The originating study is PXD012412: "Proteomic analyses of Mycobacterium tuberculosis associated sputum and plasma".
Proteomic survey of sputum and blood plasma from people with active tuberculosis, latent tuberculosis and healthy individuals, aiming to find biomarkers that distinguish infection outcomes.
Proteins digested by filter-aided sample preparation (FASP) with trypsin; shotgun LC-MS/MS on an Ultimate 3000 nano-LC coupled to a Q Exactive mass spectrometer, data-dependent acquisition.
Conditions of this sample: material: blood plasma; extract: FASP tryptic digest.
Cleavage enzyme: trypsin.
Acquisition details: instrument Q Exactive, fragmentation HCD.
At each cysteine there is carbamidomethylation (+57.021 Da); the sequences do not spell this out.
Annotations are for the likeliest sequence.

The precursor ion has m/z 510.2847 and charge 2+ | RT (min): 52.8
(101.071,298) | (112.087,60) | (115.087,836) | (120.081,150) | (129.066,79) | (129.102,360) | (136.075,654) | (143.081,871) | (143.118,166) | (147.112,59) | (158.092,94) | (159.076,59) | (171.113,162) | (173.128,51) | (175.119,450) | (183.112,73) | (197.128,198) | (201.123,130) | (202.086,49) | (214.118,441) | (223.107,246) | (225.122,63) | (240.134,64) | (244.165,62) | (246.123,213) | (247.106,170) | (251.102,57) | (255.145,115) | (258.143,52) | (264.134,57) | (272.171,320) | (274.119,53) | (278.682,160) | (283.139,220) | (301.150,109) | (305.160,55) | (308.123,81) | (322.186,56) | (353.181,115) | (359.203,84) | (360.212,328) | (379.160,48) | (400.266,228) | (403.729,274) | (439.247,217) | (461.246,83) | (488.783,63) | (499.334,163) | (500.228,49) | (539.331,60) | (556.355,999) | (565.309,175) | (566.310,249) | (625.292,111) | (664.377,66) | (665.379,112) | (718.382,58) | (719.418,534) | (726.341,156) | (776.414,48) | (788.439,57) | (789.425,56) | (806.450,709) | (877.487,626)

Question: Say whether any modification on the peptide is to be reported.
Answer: Yes. To report: carbamylation on the N-terminus.

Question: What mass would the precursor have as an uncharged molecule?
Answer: Using (m/z − 1.00728) × 2, the mass is 1018.555 Da.

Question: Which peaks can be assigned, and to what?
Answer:
m/z 175.119: y1
m/z 272.171: y2
m/z 400.266: y3
m/z 499.334: y4
m/z 556.355: y5
m/z 278.682: y5²⁺
m/z 719.418: y6
m/z 360.212: y6²⁺
m/z 806.450: y7
m/z 403.729: y7²⁺
m/z 877.487: y8
m/z 439.247: y8²⁺
m/z 143.081: b1
m/z 214.118: b2
m/z 301.150: b3
m/z 158.092: y1-NH3
m/z 255.145: y2-NH3
m/z 539.331: y5-NH3
m/z 788.439: y7-H2O
m/z 789.425: y7-NH3
m/z 283.139: b3-H2O
m/z 115.087: a1
m/z 159.076: internal AS
m/z 223.107: internal SY-CO
m/z 251.102: internal SY
m/z 308.123: internal SYG
m/z 379.160: internal ASYG
m/z 112.087: immonium R-NH3
m/z 136.075: immonium Y

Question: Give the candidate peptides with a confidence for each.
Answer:
- [Carbamyl]-VASYGVKPR, good, 90%

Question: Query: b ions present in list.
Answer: b1, b2 and b3.

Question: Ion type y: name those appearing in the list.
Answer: y1, y2, y3, y4, y5, y6, y7 and y8.

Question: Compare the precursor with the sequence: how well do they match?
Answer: Since the calculated m/z is 510.2853, the error works out to -1.1 ppm.